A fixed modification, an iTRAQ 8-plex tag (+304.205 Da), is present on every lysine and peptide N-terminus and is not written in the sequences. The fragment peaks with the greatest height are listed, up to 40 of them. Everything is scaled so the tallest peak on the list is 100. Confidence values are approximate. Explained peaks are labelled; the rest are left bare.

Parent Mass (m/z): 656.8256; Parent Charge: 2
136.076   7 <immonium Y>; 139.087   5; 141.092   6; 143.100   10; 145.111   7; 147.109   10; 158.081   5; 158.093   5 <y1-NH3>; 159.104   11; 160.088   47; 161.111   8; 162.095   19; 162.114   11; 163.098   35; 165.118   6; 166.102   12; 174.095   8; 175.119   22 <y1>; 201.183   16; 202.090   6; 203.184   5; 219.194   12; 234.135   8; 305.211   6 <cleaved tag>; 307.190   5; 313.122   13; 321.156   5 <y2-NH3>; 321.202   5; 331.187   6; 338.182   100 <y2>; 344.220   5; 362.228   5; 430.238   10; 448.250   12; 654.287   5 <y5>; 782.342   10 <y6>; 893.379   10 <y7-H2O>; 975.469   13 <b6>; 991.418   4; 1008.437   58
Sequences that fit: {"PEQSNDYR": "confident, 99%"}
Chemical formula: C48[13C]7H85N16[15N]O20
Mass error: +0.3 ppm
Explained intensity: 33%
Order not fixed by the main ion series: P1-E2, S4-D6

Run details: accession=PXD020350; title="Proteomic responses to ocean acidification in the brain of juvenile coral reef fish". Taxon: Acanthochromis polyacanthus. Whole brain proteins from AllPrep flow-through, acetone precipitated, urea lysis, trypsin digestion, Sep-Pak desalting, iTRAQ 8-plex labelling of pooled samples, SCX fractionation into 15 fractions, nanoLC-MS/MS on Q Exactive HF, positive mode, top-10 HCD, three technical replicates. The sample: material: whole brain; time: juvenile, 5 weeks old; extract: protein, tryptic peptides, SCX fractionated; mixed channels: control and elevated CO2 (short-term, long-term, inter-generational) for sensitive and tolerant parental phenotypes. Protease for the digest: trypsin. Data acquired on Q Exactive HF.